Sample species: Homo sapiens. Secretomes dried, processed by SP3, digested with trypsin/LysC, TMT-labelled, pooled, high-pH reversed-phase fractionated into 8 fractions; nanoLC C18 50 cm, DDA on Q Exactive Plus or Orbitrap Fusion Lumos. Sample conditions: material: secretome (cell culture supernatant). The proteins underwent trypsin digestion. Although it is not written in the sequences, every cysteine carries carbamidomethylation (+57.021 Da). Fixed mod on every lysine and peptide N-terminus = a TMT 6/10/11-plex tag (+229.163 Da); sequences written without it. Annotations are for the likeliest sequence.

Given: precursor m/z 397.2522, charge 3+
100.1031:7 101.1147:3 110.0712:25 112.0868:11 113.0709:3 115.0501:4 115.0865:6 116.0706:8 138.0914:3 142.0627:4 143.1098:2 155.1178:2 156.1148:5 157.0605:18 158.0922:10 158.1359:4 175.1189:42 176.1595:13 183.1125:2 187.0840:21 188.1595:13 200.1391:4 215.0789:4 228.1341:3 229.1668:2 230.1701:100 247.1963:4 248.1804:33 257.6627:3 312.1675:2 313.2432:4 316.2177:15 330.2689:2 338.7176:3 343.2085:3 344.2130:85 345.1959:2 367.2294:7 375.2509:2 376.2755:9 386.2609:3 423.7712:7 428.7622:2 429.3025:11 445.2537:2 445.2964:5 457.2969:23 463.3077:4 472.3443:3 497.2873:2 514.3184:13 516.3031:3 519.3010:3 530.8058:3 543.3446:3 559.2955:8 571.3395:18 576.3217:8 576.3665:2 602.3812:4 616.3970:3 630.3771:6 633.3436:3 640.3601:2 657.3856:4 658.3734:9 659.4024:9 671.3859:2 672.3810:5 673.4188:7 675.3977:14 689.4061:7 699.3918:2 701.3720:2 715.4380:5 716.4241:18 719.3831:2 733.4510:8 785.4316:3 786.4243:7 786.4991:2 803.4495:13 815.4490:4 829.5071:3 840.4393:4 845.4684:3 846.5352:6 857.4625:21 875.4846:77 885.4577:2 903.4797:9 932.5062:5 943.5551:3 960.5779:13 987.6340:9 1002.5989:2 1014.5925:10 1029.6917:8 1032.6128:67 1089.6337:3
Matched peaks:
- 112.0868: imm. R-NH3
- 158.0922: y1-NH3
- 175.1189: y1
- 228.1341: internal VAG
- 230.1701: cleaved tag
- 316.2177: a1
- 338.7176: y4²⁺
- 344.2130: b1
- 423.7712: y6²⁺
- 497.2873: b3-NH3
- 514.3184: b3
- 543.3446: a4
- 571.3395: b4
- 602.3812: y3-NH3
- 630.3771: a5
- 640.3601: b5-H2O
- 658.3734: b5
- 659.4024: y4-NH3
- 829.5071: y6-NH3
- 846.5352: y6
Top candidate: NVAGSKR
Probability: 90%
Other possibilities: none close
Modifications: only the fixed ones
Formula: C45[13C]8H94N14[15N]2O14
Error: +0.3 ppm
Explained intensity: 35%
Backbone bonds with an ion: 5 of 6